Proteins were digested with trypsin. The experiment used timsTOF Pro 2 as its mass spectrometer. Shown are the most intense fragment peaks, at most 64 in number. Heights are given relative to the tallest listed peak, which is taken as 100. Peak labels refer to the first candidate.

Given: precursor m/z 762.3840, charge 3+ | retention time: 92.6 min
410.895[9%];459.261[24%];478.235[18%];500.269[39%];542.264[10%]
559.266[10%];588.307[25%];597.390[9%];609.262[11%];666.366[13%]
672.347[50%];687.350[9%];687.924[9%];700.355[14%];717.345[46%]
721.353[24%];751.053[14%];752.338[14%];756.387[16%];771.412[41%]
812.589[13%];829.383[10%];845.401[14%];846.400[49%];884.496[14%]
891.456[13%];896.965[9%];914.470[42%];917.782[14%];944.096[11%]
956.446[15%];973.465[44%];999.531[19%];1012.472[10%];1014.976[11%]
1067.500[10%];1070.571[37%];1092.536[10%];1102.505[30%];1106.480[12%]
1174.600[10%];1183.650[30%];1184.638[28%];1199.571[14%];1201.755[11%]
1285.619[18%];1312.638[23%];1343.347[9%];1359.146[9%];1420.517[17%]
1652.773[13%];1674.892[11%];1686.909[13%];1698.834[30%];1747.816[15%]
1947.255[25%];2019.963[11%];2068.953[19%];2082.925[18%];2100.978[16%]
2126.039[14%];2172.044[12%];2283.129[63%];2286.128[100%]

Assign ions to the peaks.
y_4 (459.261); y_5 (588.307); y_6 (717.345); y_7 (845.401); y_8 (973.465); y_9 (1102.505); b_5 (559.266); b_6 (672.347); b_7 (771.412); b_8 (884.496); b_9 (999.531); b_9^2 (500.269); b_10 (1070.571); b_11 (1183.650); y_8-NH3 (956.446); y_8-H2O^2 (478.235); precursor-H2O^3 (756.387)

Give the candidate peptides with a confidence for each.
RTPM[Oxidation]GIVLDALEQQEEGINR (very high, 99%)

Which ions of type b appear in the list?
b5, b6, b7, b8, b9, b10 and b11.

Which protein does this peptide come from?
PRA1 family protein 3 (ARL6IP5, O75915), residues 159 to 178.

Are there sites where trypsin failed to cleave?
The enzyme failed to cut after R1, giving a count of 1.